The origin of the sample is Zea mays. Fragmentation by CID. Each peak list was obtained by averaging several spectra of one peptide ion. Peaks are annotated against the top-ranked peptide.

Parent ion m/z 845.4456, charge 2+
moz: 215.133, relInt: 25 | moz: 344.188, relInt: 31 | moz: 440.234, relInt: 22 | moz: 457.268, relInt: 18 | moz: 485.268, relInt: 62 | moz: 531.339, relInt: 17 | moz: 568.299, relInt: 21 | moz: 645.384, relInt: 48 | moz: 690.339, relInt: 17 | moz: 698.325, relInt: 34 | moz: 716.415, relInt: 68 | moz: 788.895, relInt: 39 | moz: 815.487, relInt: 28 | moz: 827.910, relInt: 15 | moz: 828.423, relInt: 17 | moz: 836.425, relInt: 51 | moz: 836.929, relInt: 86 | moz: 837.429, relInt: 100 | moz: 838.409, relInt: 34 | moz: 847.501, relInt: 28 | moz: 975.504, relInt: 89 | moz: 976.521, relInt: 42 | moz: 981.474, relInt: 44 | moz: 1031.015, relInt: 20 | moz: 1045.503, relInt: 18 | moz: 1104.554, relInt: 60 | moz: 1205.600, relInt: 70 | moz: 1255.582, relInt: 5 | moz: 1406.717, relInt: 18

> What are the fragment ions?
531.339 (y5); 645.384 (y6 +N); 716.415 (y7 +A); 815.487 (y8 +V); 975.504 (y9 +C(cam)); 1104.554 (y10 +E); 1205.600 (y11 +T); 788.895 (y15^2); 485.268 (b5); 1045.503 (b10); 568.299 (b6-18); 698.325 (b7-17); 1255.582 (b12-17); 457.268 (a5); 836.425 (parent-18^2); 836.929 (parent-17^2); 215.133 (internal-LT); 837.429 (parent-17^2 iso1); 976.521 (y9 iso1)

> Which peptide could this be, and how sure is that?
* IGNSLTEC(cam)VANLSAIK | 0.99